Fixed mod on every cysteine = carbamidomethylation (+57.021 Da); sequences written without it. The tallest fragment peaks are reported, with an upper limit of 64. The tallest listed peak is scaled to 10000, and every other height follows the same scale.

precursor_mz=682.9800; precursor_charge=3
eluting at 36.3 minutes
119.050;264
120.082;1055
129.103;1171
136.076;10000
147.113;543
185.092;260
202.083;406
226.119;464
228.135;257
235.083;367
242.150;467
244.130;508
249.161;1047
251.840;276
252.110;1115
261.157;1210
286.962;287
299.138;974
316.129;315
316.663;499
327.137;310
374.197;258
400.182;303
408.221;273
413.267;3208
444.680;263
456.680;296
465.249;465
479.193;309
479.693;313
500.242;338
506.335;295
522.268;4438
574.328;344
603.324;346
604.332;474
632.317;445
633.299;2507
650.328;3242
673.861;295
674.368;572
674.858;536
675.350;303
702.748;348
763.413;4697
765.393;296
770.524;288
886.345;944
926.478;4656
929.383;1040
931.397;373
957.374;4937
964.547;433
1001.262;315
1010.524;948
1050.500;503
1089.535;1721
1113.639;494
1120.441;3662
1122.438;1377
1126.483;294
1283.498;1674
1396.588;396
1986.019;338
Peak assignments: 147.113 -> y1; 261.157 -> y2; 408.221 -> y3; 465.249 -> y4; 522.268 -> y5; 650.328 -> y6; 763.413 -> y7; 926.478 -> y8; 1089.535 -> y9; 129.103 -> y1-H2O; 244.130 -> y2-NH3; 633.299 -> y6-NH3; 242.150 -> int(LQ); 299.138 -> int(YY-CO); 327.137 -> int(YY); 120.082 -> imm F; 136.076 -> imm Y
Match: (ac)-LRDDGCQAYYLQGGFNK (0.99)
Mods: acetylation on the N-terminus; Bonds covered: 9 of 16; Organism: Homo sapiens; Precursor neutral mass: 2045.918 Da; Order not fixed by the main ion series: L1-A8

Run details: Sampled organism(s): Homo sapiens. Digestion: trypsin. Dissociation method: HCD.